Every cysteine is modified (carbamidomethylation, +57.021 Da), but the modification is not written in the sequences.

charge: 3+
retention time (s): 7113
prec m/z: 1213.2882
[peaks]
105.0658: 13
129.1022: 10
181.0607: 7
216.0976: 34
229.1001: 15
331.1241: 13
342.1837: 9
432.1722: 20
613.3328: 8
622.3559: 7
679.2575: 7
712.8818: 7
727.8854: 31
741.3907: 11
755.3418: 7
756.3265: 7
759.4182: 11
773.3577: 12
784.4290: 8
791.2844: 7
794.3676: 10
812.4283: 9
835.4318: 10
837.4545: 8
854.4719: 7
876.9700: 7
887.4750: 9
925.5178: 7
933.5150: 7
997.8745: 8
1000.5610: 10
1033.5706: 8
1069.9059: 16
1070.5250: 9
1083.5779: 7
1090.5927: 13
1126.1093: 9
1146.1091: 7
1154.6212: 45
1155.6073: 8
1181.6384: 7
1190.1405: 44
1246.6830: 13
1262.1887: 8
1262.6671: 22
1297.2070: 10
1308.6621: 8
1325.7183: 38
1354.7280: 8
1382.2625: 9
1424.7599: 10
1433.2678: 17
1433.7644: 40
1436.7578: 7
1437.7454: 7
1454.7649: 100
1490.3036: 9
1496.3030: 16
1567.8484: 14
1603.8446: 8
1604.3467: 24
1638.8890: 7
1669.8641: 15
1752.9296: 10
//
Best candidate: TNDTPMIGTLAGANSLLNALPEEVIQHTFNLKSQ
Certainty: 0.60
Lower-ranked matches: none
Neutral mass: 3636.843 Da
Peaks accounted for: y7 at 837.4545, y14 at 1669.8641, y14^2 at 835.4318, y23^2 at 1262.1887, y27^2 at 1433.2678, y30^2 at 1603.8446, b2 at 216.0976, b3 at 331.1241, b4 at 432.1722, b7 at 773.3577, y27-NH3^2 at 1424.7599, b7-H2O at 755.3418, b7-NH3 at 756.3265, y27^2 13C at 1433.7644, y30^2 13C at 1604.3467

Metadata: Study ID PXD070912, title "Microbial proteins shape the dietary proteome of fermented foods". Bead-beating lysis in 5% SDS, S-Trap digestion with trypsin, 1 µg peptides on 75 cm PepMap C18 nanoLC, 140 min gradient, Orbitrap Exploris 480 DDA top-15. Recorded for this sample: material: tempeh; extract: SDS lysate, S-Trap tryptic peptides. Peptides were generated by digestion with trypsin. Mass spectrometer Orbitrap Exploris 480, fragmentation HCD.